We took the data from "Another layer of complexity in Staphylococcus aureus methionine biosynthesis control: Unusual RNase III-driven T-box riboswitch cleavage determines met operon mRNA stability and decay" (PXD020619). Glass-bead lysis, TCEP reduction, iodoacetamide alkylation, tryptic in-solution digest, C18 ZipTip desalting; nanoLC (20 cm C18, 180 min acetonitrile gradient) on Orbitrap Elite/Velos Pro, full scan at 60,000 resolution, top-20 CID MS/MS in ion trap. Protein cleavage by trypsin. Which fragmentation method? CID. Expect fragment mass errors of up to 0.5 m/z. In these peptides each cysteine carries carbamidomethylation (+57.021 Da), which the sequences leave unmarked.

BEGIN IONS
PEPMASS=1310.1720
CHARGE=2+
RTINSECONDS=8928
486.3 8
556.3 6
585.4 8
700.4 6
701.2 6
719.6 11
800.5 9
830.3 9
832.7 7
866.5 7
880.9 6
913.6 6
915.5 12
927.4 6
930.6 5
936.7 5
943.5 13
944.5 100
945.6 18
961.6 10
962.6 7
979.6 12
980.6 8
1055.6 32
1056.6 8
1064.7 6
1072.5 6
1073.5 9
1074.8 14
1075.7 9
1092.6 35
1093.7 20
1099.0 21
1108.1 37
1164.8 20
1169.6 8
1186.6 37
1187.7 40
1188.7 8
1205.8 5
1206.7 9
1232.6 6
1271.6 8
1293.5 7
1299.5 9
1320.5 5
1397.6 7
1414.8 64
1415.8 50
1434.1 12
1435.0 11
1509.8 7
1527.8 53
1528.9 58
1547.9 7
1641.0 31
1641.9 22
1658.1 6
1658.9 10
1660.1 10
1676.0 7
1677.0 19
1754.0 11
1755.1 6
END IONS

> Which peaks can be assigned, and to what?
585.4 is y(5), 700.4 is y(6), 944.5 is y(8), 1072.5 is y(9), 1186.6 is y(10), 1414.8 is y(12), 1527.8 is y(13), 1641.0 is y(14), 1754.0 is y(15), 866.5 is b(7), 979.6 is b(8), 1092.6 is b(9), 1205.8 is b(10), 1547.9 is b(13), 1676.0 is b(14), 1055.6 is y(9)-NH3, 1169.6 is y(10)-NH3, 1509.8 is y(13)-H2O, 961.6 is b(8)-H2O, 1187.7 is b(10)-H2O, 1658.9 is b(14)-NH3, 1064.7 is a(9), 945.6 is y(8) 13C, 980.6 is b(8) 13C, 1056.6 is y(9)-NH3 13C, 1093.7 is b(9) 13C, 1188.7 is b(10)-H2O 13C, 1415.8 is y(12) 13C, 1528.9 is y(13) 13C, 1641.9 is y(14) 13C, 1660.1 is b(14)-NH3 13C

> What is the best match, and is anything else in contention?
EYLPFESLILDLNQPFDVTETK(+8.01) (0.99)